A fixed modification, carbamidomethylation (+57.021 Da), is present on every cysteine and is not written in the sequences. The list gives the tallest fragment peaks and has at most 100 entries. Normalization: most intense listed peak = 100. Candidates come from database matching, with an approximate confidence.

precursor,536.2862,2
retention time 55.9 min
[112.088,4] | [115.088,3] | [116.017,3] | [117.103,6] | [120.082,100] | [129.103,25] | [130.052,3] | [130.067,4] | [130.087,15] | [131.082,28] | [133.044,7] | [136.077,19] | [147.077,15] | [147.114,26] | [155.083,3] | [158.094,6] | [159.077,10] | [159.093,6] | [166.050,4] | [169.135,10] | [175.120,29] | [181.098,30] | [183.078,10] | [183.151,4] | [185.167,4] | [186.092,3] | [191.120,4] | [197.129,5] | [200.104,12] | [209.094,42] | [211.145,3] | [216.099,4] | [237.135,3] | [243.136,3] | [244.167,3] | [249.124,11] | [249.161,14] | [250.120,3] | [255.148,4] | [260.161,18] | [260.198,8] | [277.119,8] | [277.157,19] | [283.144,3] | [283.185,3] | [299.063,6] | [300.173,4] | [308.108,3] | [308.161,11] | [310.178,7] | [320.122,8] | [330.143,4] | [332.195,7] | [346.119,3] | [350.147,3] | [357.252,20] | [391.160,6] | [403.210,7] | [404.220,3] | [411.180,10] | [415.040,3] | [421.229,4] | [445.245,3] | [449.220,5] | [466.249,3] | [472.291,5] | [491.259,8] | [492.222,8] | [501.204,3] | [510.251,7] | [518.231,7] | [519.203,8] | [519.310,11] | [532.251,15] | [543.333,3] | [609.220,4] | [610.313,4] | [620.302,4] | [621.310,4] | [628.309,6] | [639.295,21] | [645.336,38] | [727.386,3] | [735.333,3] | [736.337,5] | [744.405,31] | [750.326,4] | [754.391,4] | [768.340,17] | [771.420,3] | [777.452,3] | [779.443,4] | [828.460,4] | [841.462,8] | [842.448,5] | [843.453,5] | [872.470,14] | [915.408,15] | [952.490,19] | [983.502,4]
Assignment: AQTNNWPIK
Chance of being right: 90%
Share of listed intensity explained: 16% | Bond coverage: 6 of 8 | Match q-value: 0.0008 | From protein: Cytosolic juvenile hormone binding protein 36 kDa subunit (cJHBP, Q9U557) | Taxon: Bombyx mori | Measured neutral mass: 1070.558 Da | Order not fixed by the main ion series: A1-Q2
Peak annotations: y1-H2O 129.10 | y1-NH3 130.09 | y1 147.11 | immonium W 159.09 | b2-NH3 183.08 | b2 200.10 | y2 260.20 | b3-H2O 283.14 | y3 357.25 | y4 543.33 | y6-NH3 754.39 | y6 771.42 | y7 872.47 | y8-NH3 983.50
Likely co-fragmented peptide: SWHVVMQDESTQR, charge 3, m/z 534.92; its peaks: y1 175.12 | b3 411.18 | y4 491.26 | b4 510.25 | y5 620.30 | y6 735.33

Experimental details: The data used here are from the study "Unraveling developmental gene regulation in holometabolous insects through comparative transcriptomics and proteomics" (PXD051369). Taxonomy: Bombyx mori. Recorded for this sample: material: whole animal; time: egg, freshly laid (white); stage: egg. Proteolysis: trypsin. The spectra come from Orbitrap Exploris 480, and fragmentation was by HCD.